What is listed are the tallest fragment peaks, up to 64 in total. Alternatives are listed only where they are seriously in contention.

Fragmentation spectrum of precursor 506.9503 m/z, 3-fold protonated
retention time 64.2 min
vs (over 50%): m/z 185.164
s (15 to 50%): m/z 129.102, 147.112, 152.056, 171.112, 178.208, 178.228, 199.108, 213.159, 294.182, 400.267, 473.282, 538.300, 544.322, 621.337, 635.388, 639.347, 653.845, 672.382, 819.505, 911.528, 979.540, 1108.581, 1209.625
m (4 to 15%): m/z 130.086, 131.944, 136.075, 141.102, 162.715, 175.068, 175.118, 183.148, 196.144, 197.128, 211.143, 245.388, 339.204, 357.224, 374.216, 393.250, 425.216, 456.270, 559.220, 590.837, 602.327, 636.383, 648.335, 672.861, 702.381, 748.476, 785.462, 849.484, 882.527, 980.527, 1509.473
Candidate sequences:
1. VIPTEC[Carbamidomethyl]AIK[GG]VFK - 99%
PTMs: carbamidomethylation on C6 and a diglycine remnant of ubiquitin on K9 | Calculated mass: 1517.8276 Da | Matched intensity: 43% | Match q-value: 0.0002
Assignments: y1 at 147.11; y2 at 294.18; y3 at 393.25; y3^2+ at 197.13; y4 at 635.39; y5 at 748.48; y6 at 819.51; y7 at 979.54; y8 at 1108.58; y9 at 1209.63; y10^2+ at 653.85; b2 at 213.16; y1-18 at 129.10; y1-17 at 130.09; a2 at 185.16; int(PTEC[Carbamidomethyl]A) at 559.22

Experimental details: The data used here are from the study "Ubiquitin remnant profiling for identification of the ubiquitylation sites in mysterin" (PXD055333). In terms of species, the sample is from Homo sapiens. Sample conditions: strain: HEK293T; material: cells; genotype: mysterin RZ finger mutant (H4509A) overexpression; extract: K-ε-GG ubiquitin remnant peptide enrichment. For digestion, trypsin was used. Spectra were acquired by HCD fragmentation; the instrument was Orbitrap Fusion Lumos.